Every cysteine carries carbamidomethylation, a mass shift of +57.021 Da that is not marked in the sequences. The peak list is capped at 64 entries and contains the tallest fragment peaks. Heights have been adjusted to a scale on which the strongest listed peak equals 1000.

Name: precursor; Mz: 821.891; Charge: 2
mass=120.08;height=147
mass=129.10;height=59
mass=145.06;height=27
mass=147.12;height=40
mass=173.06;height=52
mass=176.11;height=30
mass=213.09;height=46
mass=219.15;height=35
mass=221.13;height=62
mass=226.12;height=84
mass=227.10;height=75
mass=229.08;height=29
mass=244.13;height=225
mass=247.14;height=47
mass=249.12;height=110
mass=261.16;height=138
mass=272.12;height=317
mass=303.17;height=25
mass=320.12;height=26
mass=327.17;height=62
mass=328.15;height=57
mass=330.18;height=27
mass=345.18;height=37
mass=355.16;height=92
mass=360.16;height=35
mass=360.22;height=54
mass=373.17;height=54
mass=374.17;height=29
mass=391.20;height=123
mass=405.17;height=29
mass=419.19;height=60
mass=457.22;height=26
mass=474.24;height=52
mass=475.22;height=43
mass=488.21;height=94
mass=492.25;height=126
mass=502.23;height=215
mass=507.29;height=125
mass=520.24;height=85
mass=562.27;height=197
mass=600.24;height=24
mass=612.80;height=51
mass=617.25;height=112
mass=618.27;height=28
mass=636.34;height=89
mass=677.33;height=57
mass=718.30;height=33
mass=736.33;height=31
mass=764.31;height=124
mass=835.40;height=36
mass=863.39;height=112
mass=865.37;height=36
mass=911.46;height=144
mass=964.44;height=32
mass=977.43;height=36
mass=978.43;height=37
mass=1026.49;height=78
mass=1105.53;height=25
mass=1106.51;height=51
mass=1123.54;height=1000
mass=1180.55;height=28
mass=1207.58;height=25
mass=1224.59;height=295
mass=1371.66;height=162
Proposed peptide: N(deam)GVFTPDFQEFVNK (firm, 99%)
Mods: deamidation on N1
Elemental formula: C76H107N17O24
Calculated monoisotopic mass: 1641.7675 Da
Bonds covered: 11 of 13
Protein match: Dual specificity mitogen-activated protein kinase kinase 2 (MAP2K2, P36507)
Species: Homo sapiens
Neutral mass: 1641.767 Da
Order taken from the database: N1-G2, F8-Q9
Fragment ions:
  120.08 immonium F
  145.06 a2
  147.12 y1
  173.06 b2
  213.09 internal PD
  219.15 internal VF-CO
  221.13 internal FT-CO
  244.13 a3
  247.14 internal VF
  249.12 internal FT
  261.16 y2
  272.12 b3
  360.16 internal PDF
  360.22 y3
  391.20 a4
  419.19 b4
  488.21 internal PDFQ
  492.25 a5
  502.23 b5-H2O
  507.29 y4
  520.24 b5
  562.27 y9(2+)
  612.80 y10(2+)
  617.25 internal PDFQE
  636.34 y5
  677.33 y11-H2O(2+)
  911.46 y7
  1026.49 y8
  1105.53 y9-H2O
  1106.51 y9-NH3
  1123.54 y9
  1224.59 y10
  1371.66 y11

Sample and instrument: Sample origin: Homo sapiens. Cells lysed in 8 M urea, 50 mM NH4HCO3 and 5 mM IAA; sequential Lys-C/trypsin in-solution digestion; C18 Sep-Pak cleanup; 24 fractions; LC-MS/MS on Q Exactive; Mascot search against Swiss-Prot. Experimental condition: run type: fraction series; strain: Hep3B; material: cells; health: hepatocellular carcinoma; method: Q Exactive, data-dependent LC-MS/MS; fraction: fraction 6. Ion dissociation was performed by HCD.